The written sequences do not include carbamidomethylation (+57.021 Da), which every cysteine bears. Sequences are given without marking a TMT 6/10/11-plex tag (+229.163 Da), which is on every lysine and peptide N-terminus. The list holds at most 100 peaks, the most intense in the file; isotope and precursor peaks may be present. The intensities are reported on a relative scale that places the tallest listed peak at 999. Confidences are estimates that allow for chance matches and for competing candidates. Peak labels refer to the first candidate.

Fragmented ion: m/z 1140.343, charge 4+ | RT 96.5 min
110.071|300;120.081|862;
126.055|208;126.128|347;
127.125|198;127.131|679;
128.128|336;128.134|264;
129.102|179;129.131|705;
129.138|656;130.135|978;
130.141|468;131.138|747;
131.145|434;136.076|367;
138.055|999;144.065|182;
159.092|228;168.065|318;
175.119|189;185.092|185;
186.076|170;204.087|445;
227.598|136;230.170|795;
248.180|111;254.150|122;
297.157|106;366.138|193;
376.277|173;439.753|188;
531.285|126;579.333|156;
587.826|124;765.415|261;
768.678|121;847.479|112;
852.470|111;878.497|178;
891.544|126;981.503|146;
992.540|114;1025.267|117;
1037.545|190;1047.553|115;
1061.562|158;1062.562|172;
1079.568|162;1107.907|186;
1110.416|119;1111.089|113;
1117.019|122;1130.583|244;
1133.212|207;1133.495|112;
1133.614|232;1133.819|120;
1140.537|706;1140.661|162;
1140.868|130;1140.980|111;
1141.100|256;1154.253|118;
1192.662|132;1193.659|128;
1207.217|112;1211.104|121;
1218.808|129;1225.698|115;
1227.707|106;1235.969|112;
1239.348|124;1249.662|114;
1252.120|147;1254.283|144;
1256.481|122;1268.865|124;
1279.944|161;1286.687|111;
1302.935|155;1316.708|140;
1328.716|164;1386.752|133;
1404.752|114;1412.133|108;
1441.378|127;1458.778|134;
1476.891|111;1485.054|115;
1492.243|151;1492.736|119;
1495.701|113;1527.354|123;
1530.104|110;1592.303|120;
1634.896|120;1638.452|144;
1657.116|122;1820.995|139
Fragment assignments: 110.071: imm H; 120.081: imm F; 126.128: reporter ion; 127.125: reporter ion; 127.131: reporter ion; 128.128: reporter ion; 128.134: reporter ion; 129.131: reporter ion; 129.138: reporter ion; 130.135: reporter ion; 130.141: reporter ion; 131.138: reporter ion; 131.145: reporter ion; 136.076: imm Y; 159.092: imm W; 175.119: y1; 230.170: cleaved tag; 579.333: b3; 765.415: b4; 852.470: y8; 878.497: b5; 981.503: y9; 992.540: b7; 1037.545: y16(2+); 1061.562: b8-H2O; 1062.562: b8-H2O isotope; 1079.568: b8; 1130.583: y17(2+); 1192.662: b9; 1193.659: b9 isotope
Top hit: YSVWIGGSILASLSTFQQMWISKQEYDESGPSIVHR
Confidence: good
Molecular formula: C202[13C]8H319N49[15N]2O60S | Calculated mass: 4557.3408 Da | Share of listed intensity explained: 48% | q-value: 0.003 | Neutral mass: 4557.343 Da

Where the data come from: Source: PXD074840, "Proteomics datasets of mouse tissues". Sampled organism(s): Mus musculus. The sample: strain: C57BL/6N; sex: male and female mixed in TMT set. Digest: trypsin. Fragmentation: HCD; instrument: Orbitrap Exploris 240.